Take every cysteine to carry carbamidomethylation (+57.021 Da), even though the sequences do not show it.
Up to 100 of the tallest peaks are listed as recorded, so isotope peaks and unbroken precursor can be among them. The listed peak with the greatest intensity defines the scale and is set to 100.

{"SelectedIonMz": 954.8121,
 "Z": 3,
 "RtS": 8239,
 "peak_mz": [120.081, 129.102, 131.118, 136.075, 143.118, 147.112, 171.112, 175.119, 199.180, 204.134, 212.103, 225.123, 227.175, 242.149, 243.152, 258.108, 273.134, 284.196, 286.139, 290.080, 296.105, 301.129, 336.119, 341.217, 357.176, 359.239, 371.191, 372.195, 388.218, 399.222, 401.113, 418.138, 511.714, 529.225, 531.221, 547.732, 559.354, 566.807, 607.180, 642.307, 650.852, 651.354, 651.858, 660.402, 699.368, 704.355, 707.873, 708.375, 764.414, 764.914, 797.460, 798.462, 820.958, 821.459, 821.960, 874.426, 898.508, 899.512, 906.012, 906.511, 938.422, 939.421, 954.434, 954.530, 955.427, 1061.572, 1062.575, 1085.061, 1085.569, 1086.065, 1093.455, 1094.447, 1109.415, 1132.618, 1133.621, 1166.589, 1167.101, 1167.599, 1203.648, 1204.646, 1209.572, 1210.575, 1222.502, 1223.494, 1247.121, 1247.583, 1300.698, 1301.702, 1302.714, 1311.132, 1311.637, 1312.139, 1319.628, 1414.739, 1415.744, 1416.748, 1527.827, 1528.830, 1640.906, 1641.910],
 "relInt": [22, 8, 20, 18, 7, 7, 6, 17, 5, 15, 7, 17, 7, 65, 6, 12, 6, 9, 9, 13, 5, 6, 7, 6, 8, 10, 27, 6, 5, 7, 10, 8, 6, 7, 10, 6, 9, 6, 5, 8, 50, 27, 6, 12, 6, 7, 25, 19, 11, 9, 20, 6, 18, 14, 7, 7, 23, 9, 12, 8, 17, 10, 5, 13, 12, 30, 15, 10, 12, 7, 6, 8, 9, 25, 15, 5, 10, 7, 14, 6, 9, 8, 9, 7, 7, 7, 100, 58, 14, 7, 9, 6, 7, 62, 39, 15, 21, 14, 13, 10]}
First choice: LQECYGDADGIIINPAAYTHTSIAIR, confident
Mods: only the fixed ones
Molecular formula: C125H196N34O41S
Calculated monoisotopic mass: 2861.4018 Da
Bond coverage: 19 of 25
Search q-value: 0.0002
Neutral mass: 2861.414 Da
Residues whose order the peaks leave open: L1-Q2, G6-D9, S22-I23, A24-I25
Fragment assignments:
- y1, 175.12
- y3, 359.24
- y5, 559.35
- y6, 660.40
- y7, 797.46
- y8, 898.51
- y9, 1061.57
- y10^2+, 566.81
- y11, 1203.65
- y12, 1300.70
- y12^2+, 650.85
- y13, 1414.74
- y13^2+, 707.87
- y14, 1527.83
- y14^2+, 764.41
- y15, 1640.91
- y15^2+, 820.96
- y17^2+, 906.01
- y21^2+, 1085.06
- y22^2+, 1166.59
- y24^2+, 1311.13
- y24^3+, 874.43
- b2, 242.15
- b3, 371.19
- b4, 531.22
- b10, 1109.42
- b11, 1222.50
- b2-NH3, 225.12
- GI-CO internal, 143.12
- GI internal, 171.11
- II-CO internal, 199.18
- NP internal, 212.10
- II internal, 227.18
- QE internal, 258.11
- GII internal, 284.20
- DGI internal, 286.14
- EC internal, 290.08
- YGD internal, 336.12
- IIN internal, 341.22
- ADGI internal, 357.18
- DGII internal, 399.22
- QEC internal, 418.14
- immonium Y, 136.08
- b2 M+1, 243.15
- b3 M+1, 372.20
- y12^2+ M+1, 651.35
- y12^2+ M+2, 651.86
- y13^2+ M+1, 708.38
- y14^2+ M+1, 764.91
- y7 M+1, 798.46
- y15^2+ M+1, 821.46
- y15^2+ M+2, 821.96
- y8 M+1, 899.51
- y17^2+ M+1, 906.51
- y9 M+1, 1062.58
- y21^2+ M+1, 1085.57
- y21^2+ M+2, 1086.07
- y22^2+ M+1, 1167.10
- y22^2+ M+2, 1167.60
- y11 M+1, 1204.65
- y12 M+1, 1301.70
- y12 M+2, 1302.71
- y24^2+ M+1, 1311.64
- y24^2+ M+2, 1312.14
- y13 M+1, 1415.74
- y13 M+2, 1416.75
- y14 M+1, 1528.83
- y15 M+1, 1641.91

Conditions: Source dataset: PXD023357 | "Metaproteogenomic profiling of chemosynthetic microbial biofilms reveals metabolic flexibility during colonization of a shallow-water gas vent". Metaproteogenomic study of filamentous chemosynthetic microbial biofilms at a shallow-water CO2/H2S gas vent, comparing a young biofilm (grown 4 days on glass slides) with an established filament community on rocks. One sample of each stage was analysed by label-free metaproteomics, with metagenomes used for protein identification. Recorded for this sample: organism: microbial mat metagenome (Epsilon- and Gammaproteobacteria); material: filamentous microbial biofilm; setting: shallow-water marine gas vent, about 3 m depth; extract: total protein, Laemmli buffer and urea, in-gel trypsin digest; method: label-free nanoLC-MS/MS, C18, Q Exactive HF, data-dependent acquisition. Proteins were cut into peptides with trypsin.